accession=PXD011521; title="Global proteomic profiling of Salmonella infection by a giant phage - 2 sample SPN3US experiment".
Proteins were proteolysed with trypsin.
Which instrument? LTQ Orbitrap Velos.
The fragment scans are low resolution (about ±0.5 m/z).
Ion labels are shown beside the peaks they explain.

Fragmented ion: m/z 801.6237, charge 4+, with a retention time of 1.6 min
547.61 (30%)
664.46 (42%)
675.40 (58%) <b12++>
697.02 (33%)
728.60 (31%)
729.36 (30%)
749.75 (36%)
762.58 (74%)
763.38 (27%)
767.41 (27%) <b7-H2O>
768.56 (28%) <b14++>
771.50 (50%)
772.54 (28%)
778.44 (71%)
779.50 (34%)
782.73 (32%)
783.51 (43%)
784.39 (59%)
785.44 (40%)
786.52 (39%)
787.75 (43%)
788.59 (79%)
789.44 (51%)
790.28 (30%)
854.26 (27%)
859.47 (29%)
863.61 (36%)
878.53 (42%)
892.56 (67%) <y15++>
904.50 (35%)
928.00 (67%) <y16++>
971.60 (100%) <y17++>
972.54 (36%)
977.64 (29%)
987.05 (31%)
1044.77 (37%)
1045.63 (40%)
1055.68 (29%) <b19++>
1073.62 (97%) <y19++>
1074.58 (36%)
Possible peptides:
#1 DELKDLAC(cam)LGFSADLVM(ox)QSFC(cam)HTAAYPK (90%)
Modifications: carbamidomethylation on C8, oxidation on M17 and carbamidomethylation on C21; Share of listed intensity explained: 27%; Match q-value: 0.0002; Order taken from the database: D1-L9, G10-F11, L15-S19, F20-K28